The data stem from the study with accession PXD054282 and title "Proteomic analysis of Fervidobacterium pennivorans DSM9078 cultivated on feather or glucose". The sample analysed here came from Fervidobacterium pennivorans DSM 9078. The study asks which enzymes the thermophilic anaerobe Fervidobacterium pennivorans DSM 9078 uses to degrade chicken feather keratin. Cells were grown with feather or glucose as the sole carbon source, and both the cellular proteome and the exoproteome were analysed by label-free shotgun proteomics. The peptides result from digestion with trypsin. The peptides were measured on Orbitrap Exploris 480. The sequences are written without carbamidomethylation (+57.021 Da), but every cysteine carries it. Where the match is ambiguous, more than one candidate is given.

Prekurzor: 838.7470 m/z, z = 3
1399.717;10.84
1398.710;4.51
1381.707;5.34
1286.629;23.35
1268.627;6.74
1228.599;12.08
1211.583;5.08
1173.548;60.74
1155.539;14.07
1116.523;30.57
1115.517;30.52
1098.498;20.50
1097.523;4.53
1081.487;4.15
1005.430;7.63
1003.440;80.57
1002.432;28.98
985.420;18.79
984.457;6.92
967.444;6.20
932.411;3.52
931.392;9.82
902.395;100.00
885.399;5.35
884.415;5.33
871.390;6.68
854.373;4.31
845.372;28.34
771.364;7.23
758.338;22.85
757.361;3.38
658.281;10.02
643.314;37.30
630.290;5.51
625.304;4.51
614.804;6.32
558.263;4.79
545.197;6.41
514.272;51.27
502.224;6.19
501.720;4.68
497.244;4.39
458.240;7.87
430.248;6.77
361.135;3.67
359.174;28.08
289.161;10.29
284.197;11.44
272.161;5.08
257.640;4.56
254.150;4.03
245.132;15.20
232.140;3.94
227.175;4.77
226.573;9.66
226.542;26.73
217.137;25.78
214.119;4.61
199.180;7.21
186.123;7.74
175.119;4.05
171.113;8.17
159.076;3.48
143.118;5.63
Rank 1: MLNVGDWDAIIIGLTGSDEPQGGR [high]
Calculated mass: 2513.2220 Da
Mass error: -1.1 ppm
Bond coverage: 19 of 23
Source protein: ABC-type dipeptide transport system, periplasmic component (Ferpe_1837, H9UEE5)
Protein's organism: Fervidobacterium pennivorans
Neutral mass: 2513.219 Da
Order not shown by the fragments: M1-L2, G5-D6, W7-D8, P20-Q21
Identified fragments:
143.118: internal IG-CO
159.076: internal TG
171.113: internal IG
175.119: y1
186.123: internal NV-CO
199.180: internal II-CO
214.119: internal NV
217.137: a2
227.175: internal II
232.140: y2
245.132: b2
254.150: internal GLT-H2O
257.640: y5^2
272.161: internal GLT
284.197: internal IIG
289.161: y3
359.174: b3
361.135: internal TGSD
430.248: a4
458.240: b4
502.224: y10^2
514.272: y5
625.304: y6-H2O
630.290: b6
643.314: y6
758.338: y7
845.372: y8
902.395: y9
931.392: b8
1002.432: b9
1003.440: y10
1098.498: b10-NH3
1115.517: b10
1116.523: y11
1155.539: y12-H2O
1173.548: y12
1211.583: b11-NH3
1228.599: b11
1268.627: y13-H2O
1286.629: y13
1398.710: b13
1399.717: y14